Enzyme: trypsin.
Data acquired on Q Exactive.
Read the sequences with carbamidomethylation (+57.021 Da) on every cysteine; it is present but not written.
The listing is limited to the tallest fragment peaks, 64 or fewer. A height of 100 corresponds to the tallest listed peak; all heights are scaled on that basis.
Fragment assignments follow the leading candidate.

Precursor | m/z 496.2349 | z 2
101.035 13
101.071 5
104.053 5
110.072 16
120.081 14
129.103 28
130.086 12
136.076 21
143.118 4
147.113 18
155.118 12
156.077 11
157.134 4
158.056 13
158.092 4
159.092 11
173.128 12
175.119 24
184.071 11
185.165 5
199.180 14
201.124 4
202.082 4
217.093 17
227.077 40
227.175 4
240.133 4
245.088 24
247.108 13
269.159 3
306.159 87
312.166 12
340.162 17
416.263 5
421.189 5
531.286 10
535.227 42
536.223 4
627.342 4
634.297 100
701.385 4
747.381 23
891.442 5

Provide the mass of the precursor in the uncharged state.
First m/z − 1.00728, then × 2: 990.455 Da.

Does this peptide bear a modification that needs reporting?
Modified: yes (carbamylation on the N-terminus).

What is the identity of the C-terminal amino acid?
R, that is, arginine.

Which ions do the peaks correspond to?
y1 (175.12); y2 (306.16); y3 (421.19); y4 (535.23); y5 (634.30); y6 (747.38); y8 (891.44); b1 (101.04); b2 (158.06); b3 (245.09); y1-NH3 (158.09); b3-H2O (227.08); b4-H2O (340.16); a3 (217.09); int SI-CO (173.13); int SI (201.12); Imm-M (104.05)

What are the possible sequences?
(carb)-GGSIVNDMR (confidence 90%)

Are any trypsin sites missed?
No missed sites.

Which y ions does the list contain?
y1, y2, y3, y4, y5, y6 and y8.

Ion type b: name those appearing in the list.
b1, b2 and b3.